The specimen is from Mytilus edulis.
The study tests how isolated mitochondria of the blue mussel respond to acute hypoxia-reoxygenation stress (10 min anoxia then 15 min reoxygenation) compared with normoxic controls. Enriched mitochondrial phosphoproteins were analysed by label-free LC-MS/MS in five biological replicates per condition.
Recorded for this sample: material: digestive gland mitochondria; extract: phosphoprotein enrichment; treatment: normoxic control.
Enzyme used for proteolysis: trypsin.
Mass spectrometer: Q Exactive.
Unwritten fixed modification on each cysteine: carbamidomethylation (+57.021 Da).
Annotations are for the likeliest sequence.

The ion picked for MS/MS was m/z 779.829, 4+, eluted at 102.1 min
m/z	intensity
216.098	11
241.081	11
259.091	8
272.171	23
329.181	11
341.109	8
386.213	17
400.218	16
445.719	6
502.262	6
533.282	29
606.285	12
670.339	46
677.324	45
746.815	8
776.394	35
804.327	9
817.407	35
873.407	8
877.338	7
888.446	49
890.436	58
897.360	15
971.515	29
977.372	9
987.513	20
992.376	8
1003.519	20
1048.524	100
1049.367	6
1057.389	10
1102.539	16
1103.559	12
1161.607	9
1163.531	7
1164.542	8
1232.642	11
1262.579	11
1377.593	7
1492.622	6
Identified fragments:
- 272.171: y2
- 386.213: y3
- 445.719: b9^2
- 502.262: b10^2
- 533.282: y4
- 606.285: b6
- 670.339: y5
- 677.324: b7
- 746.815: y12^2
- 776.394: b8
- 804.327: y13^2
- 817.407: y6
- 873.407: b9-NH3
- 888.446: y7
- 890.436: b9
- 897.360: y15^2
- 977.372: y16^2
- 987.513: y8
- 1003.519: b10
- 1057.389: y17^2
- 1102.539: y9
- 1262.579: y10
- 1377.593: y11
- 1492.622: y12
Shortlist:
* KGSEGFAVNLCCGEDDDCDVAFHFNPR: 0.99
Formula: C130H190N38O46S3 | Calculated mass: 3115.2859 Da | Share of listed intensity explained: 65% | Bond coverage: 19 of 26 | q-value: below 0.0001 | Precursor neutral mass: 3115.287 Da | Order not shown by the fragments: K1-F6, G13-E14, P26-R27